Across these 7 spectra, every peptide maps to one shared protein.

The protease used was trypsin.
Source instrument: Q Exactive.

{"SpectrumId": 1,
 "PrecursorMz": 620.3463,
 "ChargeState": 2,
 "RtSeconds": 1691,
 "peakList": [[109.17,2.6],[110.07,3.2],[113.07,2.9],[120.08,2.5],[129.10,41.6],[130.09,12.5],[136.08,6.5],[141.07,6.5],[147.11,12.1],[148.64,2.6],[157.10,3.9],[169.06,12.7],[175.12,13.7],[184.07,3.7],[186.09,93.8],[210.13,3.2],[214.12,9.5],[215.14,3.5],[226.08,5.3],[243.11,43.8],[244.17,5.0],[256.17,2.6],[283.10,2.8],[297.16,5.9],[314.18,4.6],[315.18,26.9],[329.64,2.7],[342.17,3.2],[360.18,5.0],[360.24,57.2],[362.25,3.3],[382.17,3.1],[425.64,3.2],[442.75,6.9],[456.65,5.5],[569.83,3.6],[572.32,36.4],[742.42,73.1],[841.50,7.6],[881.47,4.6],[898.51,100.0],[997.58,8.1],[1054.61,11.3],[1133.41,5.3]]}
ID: NAGVGVGLPDKGR (prob. 0.99)
What each peak is: 129.10 (internal GV-CO); 157.10 (internal GV); 169.06 (b2-NH3); 175.12 (y1); 186.09 (b2); 214.12 (internal GVG); 226.08 (b3-NH3); 243.11 (b3); 256.17 (internal VGV); 360.24 (y3); 382.17 (b5-NH3); 572.32 (y5); 742.42 (y7); 841.50 (y8); 898.51 (y9); 997.58 (y10); 1054.61 (y11)

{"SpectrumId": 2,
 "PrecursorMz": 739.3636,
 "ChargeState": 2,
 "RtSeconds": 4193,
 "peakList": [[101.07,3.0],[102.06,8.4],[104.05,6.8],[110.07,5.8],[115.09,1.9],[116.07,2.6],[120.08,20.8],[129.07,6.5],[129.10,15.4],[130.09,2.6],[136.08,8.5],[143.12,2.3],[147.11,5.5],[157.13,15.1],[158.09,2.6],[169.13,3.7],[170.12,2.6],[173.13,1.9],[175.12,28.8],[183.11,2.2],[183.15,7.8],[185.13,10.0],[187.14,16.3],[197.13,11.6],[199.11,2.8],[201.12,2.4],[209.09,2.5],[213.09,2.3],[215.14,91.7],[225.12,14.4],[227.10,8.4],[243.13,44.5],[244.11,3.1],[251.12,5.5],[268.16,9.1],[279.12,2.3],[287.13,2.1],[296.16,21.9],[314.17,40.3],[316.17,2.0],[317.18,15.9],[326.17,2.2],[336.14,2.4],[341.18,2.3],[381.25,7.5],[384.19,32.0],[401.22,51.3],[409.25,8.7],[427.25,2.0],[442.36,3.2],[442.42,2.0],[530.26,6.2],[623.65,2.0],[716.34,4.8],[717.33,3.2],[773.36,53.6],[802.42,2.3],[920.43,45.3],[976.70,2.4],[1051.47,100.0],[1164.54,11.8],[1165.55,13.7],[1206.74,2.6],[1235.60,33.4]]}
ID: EIAIMFGWEPER (prob. 0.99)
What each peak is: 102.06 (a1); 104.05 (imm. M); 120.08 (imm. F); 157.13 (internal IA-CO); 158.09 (y1-NH3); 175.12 (y1); 185.13 (internal IA); 199.11 (internal EP-CO); 209.09 (internal EP-H2O); 215.14 (a2); 225.12 (b2-H2O); 227.10 (internal EP); 243.13 (b2); 244.11 (internal GW); 251.12 (internal MF-CO); 279.12 (internal MF); 287.13 (y2-NH3); 296.16 (b3-H2O); 314.17 (b3); 316.17 (internal AIM); 336.14 (internal MFG); 384.19 (y3-NH3); 401.22 (y3); 409.25 (b4-H2O); 427.25 (b4); 530.26 (y4); 716.34 (y5); 773.36 (y6); 920.43 (y7); 1051.47 (y8); 1235.60 (y10)

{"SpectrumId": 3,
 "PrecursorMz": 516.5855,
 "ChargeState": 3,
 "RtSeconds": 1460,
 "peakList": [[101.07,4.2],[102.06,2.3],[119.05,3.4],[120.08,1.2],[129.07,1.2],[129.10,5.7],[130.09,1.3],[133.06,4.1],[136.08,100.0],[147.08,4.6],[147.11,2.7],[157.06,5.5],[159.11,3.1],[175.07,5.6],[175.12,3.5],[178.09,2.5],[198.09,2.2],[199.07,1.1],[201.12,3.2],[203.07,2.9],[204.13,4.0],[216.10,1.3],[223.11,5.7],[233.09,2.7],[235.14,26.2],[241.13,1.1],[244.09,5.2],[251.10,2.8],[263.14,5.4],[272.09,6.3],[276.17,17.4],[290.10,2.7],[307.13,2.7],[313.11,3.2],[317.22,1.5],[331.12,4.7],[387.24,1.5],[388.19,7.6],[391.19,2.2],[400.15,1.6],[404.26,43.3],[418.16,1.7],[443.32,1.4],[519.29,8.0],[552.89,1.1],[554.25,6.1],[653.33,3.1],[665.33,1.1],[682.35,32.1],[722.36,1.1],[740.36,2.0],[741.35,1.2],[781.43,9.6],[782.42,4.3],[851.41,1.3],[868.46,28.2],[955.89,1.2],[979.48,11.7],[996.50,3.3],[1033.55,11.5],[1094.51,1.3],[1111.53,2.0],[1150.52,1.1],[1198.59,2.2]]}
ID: VYSSDQSVYDTRK (prob. 0.99)
What each peak is: 101.07 (imm. Q); 129.10 (y1-H2O); 130.09 (y1-NH3); 136.08 (imm. Y); 147.08 (internal SS-CO); 147.11 (y1); 157.06 (internal SS-H2O); 175.07 (internal SS); 198.09 (internal QS-H2O); 203.07 (internal SD); 216.10 (internal QS); 223.11 (internal YS-CO); 233.09 (internal YS-H2O); 235.14 (a2); 244.09 (internal DQ); 251.10 (internal YS); 263.14 (b2); 272.09 (internal SSD-H2O); 290.10 (internal SSD); 313.11 (internal SDQ-H2O); 331.12 (internal SDQ); 387.24 (y3-NH3); 404.26 (y3); 418.16 (internal SSDQ); 519.29 (y4); 665.33 (y5-NH3); 682.35 (y5); 781.43 (y6); 851.41 (y7-NH3); 868.46 (y7); 979.48 (y8-NH3); 996.50 (y8); 1094.51 (y9-NH3); 1111.53 (y9); 1198.59 (y10)

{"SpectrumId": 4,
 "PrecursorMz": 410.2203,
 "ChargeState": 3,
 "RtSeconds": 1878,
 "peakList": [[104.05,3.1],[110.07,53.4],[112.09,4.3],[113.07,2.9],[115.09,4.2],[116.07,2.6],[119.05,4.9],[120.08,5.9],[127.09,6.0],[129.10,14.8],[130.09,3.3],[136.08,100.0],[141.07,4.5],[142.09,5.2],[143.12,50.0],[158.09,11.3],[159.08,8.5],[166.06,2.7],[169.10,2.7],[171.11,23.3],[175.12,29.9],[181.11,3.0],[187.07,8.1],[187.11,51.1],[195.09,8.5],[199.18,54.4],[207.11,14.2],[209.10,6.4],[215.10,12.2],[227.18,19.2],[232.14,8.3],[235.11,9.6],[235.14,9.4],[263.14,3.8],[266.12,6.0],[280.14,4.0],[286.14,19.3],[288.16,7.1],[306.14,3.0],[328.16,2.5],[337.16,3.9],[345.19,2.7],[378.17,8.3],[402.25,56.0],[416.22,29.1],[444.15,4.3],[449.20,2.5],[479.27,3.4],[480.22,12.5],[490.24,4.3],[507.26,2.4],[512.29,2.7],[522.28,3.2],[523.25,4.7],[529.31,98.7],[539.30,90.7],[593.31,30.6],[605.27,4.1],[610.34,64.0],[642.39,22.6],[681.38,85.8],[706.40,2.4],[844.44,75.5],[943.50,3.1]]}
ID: VADVYAAHGIGR (prob. 0.99)
What each peak is: 110.07 (imm. H); 112.09 (imm. R-NH3); 136.08 (imm. Y); 143.12 (a2); 158.09 (y1-NH3); 159.08 (internal AD-CO); 171.11 (b2); 175.12 (y1); 181.11 (internal AH-CO); 187.07 (internal AD); 187.11 (internal DV-CO); 195.09 (internal HG); 207.11 (internal YA-CO); 209.10 (internal AH); 215.10 (internal DV); 232.14 (y2); 235.11 (internal YA); 235.14 (internal VY-CO); 263.14 (internal VY); 266.12 (internal AHG); 280.14 (internal AAH); 286.14 (b3); 306.14 (internal YAA); 337.16 (internal AAHG); 378.17 (internal DVY); 402.25 (y4); 449.20 (internal ADVY); 522.28 (y5-NH3); 539.30 (y5); 610.34 (y6); 681.38 (y7); 844.44 (y8)

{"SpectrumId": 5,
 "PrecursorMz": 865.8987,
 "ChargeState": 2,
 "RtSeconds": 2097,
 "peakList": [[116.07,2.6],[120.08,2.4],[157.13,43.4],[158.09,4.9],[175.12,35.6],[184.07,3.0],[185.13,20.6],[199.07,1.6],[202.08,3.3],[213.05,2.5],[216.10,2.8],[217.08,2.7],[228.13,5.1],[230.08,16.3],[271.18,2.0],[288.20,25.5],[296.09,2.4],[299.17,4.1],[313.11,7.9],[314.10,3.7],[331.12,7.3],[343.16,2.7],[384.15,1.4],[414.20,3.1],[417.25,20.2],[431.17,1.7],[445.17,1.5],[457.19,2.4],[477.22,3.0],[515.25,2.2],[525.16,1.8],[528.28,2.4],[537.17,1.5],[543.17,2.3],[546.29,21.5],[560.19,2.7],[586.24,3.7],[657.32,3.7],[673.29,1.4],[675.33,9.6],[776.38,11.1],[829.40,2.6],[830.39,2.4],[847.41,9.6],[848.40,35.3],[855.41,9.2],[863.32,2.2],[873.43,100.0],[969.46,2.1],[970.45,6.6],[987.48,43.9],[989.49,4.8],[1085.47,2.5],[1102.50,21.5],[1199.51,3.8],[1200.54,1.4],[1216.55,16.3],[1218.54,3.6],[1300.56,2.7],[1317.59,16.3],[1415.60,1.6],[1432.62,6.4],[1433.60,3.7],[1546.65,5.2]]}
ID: ALNDTNDNPTEEEIR (prob. 0.99)
What each peak is: 157.13 (a2); 158.09 (y1-NH3); 175.12 (y1); 185.13 (b2); 199.07 (internal DT-H2O); 202.08 (internal ND-CO); 216.10 (internal TN); 217.08 (internal DT); 228.13 (internal LN); 230.08 (internal ND); 271.18 (a3); 288.20 (y2); 299.17 (b3); 313.11 (internal NDT-H2O); 331.12 (internal NDT); 343.16 (internal LND); 414.20 (b4); 417.25 (y3); 445.17 (internal NDTN); 457.19 (internal PTEE); 515.25 (b5); 528.28 (y4-H2O); 546.29 (y4); 586.24 (internal PTEEE); 657.32 (y5-H2O); 675.33 (y5); 776.38 (y6); 873.43 (y7); 969.46 (y8-H2O); 970.45 (y8-NH3); 987.48 (y8); 1085.47 (y9-NH3); 1102.50 (y9); 1199.51 (y10-NH3); 1216.55 (y10); 1300.56 (y11-NH3); 1317.59 (y11); 1415.60 (y12-NH3); 1432.62 (y12); 1546.65 (y13)

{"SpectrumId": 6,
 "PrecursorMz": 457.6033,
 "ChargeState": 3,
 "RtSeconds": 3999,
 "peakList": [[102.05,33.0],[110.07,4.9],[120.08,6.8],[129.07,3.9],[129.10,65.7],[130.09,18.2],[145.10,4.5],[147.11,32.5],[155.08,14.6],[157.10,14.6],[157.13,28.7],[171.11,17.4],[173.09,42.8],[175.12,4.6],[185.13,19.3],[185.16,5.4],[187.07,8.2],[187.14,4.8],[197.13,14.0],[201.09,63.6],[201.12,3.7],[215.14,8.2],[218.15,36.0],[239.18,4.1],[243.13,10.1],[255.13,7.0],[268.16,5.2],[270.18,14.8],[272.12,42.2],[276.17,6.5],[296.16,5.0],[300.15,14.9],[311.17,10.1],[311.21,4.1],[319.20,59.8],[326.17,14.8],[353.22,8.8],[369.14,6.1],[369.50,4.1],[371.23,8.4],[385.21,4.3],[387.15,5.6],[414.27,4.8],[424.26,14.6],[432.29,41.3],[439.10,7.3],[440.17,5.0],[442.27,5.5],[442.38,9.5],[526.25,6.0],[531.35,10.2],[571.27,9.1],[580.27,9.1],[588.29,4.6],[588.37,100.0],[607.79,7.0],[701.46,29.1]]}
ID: AEALEGVIGVLTAK (prob. 0.99)
What each peak is: 102.05 (imm. E); 129.10 (y1-H2O); 130.09 (y1-NH3); 147.11 (y1); 157.10 (internal GV); 157.13 (internal AL-CO); 171.11 (internal IG); 173.09 (a2); 185.13 (internal AL); 187.07 (internal EG); 187.14 (internal LT-CO); 197.13 (internal LT-H2O); 201.09 (b2); 201.12 (y2-NH3); 215.14 (internal LT); 218.15 (y2); 243.13 (internal LE); 270.18 (internal GVI); 272.12 (b3); 300.15 (internal LEG); 319.20 (y3); 371.23 (internal GVLT); 385.21 (b4); 414.27 (y4-H2O); 432.29 (y4); 531.35 (y5); 571.27 (b6); 588.37 (y6); 701.46 (y7)

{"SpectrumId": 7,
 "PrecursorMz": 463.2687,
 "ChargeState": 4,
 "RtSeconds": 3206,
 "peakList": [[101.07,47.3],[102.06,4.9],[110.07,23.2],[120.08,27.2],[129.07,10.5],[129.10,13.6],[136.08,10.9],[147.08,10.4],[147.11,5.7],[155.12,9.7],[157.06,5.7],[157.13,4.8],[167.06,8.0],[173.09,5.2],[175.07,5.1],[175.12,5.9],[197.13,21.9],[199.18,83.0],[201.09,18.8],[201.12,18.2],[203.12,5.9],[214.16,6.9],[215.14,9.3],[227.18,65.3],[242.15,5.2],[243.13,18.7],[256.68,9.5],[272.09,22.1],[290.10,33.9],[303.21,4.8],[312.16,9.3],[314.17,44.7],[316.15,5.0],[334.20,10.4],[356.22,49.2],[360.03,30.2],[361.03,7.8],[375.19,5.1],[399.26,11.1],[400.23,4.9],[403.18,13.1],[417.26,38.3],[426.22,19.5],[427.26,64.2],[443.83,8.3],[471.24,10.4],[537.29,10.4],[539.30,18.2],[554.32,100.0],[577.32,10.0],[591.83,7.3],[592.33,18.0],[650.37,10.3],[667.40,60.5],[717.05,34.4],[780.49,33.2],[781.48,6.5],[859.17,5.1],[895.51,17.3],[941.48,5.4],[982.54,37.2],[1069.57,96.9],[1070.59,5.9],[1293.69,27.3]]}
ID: IIEAIQLSSDILHNRK (prob. 0.99)
What each peak is: 101.07 (imm. Q); 102.06 (imm. E); 110.07 (imm. H); 129.10 (y1-H2O); 147.08 (internal SS-CO); 147.11 (y1); 157.06 (internal SS-H2O); 173.09 (internal EA-CO); 175.07 (internal SS); 199.18 (a2); 201.09 (internal EA); 201.12 (internal LS); 214.16 (internal IQ-CO); 215.14 (internal IE-CO); 227.18 (b2); 242.15 (internal IQ); 243.13 (internal IE); 272.09 (internal SSD-H2O); 290.10 (internal SSD); 303.21 (y2); 314.17 (internal IEA); 316.15 (internal SDI); 334.20 (y5++); 356.22 (b3); 399.26 (a4); 400.23 (y3-NH3); 403.18 (internal LSSD); 417.26 (y3); 427.26 (b4); 537.29 (y4-NH3); 554.32 (y4); 591.83 (y10++); 650.37 (y5-NH3); 667.40 (y5); 780.49 (y6); 781.48 (b7); 895.51 (y7); 982.54 (y8); 1069.57 (y9); 1070.59 (b10); 1293.69 (y11-NH3)

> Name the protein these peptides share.
Selenium-dependent molybdenum hydroxylase 1 (xdh, A0A0B7GUE1, Treponema phagedenis).

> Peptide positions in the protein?
ALNDTNDNPTEEEIR (107-121), IIEAIQLSSDILHNRK (137-152), AEALEGVIGVLTAK (214-227), VYSSDQSVYDTRK (358-370), EIAIMFGWEPER (371-382), NAGVGVGLPDKGR (585-597), VADVYAAHGIGR (731-742).

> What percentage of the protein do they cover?
Sequence coverage is 11% (95 of 849 residues).